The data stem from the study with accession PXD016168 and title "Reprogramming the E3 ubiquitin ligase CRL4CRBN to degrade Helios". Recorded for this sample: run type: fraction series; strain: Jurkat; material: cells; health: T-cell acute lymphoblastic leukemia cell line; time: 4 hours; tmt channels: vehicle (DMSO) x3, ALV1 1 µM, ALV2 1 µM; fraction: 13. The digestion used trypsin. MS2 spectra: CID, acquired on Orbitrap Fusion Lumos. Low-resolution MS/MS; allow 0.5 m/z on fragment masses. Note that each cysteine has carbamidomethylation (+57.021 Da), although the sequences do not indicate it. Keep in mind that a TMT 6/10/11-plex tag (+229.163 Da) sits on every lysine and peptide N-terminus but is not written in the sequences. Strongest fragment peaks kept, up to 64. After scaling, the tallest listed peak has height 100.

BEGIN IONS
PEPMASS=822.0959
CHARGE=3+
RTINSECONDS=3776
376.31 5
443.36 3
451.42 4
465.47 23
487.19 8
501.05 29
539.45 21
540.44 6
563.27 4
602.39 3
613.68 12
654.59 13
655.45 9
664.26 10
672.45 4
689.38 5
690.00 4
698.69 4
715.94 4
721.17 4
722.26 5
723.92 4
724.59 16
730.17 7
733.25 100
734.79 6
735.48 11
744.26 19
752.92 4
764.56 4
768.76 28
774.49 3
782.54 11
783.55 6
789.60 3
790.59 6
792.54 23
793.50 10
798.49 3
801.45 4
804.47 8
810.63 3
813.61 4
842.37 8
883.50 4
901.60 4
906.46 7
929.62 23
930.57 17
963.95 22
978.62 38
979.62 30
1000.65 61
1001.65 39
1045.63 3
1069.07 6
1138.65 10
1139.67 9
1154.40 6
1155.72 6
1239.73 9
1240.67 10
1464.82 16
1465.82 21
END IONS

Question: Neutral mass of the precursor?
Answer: With 1.00728 as the proton mass, (m/z − 1.00728) × 3 = 2463.266 Da.

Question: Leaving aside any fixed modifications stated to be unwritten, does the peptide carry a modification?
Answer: No modifications to list.

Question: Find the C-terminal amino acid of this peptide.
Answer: K (lysine).

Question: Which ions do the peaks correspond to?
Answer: 376.31 is y1; 465.47 is b6(2+); 501.05 is b7(2+); 539.45 is y2; 613.68 is b9(2+); 654.59 is y3; 664.26 is b10(2+); 723.92 is y10-H2O(2+); 733.25 is y10(2+); 744.26 is b11(2+); 768.76 is y11(2+); 774.49 is b5-H2O; 782.54 is y4; 792.54 is b5; 793.50 is b5 M+1; 842.37 is b13(2+); 929.62 is b6; 930.57 is b6 M+1; 963.95 is b15(2+); 978.62 is y6; 979.62 is y6 M+1; 1000.65 is b7; 1001.65 is b7 M+1; 1138.65 is y7; 1139.67 is y7 M+1; 1239.73 is y8; 1464.82 is y10

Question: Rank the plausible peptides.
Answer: {"VYATQHAPQTCPVQDYK": "99%"}

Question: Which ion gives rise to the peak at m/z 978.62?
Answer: That peak, m/z 978.62, is y6: the last 6 residues (PVQDYK), charge 1+.

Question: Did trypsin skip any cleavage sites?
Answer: No missed sites.

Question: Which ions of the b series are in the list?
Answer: b5, b6, b7, b9, b10, b11, b13 and b15.